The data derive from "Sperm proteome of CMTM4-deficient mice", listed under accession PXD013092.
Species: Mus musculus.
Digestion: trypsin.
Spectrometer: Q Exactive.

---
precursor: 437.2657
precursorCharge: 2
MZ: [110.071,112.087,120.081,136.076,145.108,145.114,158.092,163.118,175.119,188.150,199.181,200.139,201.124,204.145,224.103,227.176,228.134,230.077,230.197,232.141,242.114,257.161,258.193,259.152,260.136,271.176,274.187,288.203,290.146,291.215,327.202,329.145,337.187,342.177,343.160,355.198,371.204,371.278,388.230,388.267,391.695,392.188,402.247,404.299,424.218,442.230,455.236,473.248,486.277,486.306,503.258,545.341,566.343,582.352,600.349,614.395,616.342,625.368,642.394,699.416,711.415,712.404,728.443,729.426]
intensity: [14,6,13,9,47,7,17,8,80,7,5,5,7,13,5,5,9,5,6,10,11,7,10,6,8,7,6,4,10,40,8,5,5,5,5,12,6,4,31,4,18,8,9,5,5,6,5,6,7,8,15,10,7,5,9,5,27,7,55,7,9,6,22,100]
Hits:
1. [iTRAQ4plex]-SPGSLIR (75%)
2. [iTRAQ4plex]-LLEAAGR (15%)
Precursor neutral mass: 872.517 Da
Fragment annotation, assuming the first: 112.087 (imm R-NH3), 145.108 (tag ion), 158.092 (y1-NH3), 175.119 (y1), 204.145 (a1), 224.103 (internal PGS-H2O), 232.141 (b1), 242.114 (internal PGS), 271.176 (y2-NH3), 288.203 (y2), 355.198 (internal PGSL), 455.236 (b4-H2O), 473.248 (b4), 545.341 (y5), 625.368 (y6-NH3), 642.394 (y6), 699.416 (b6)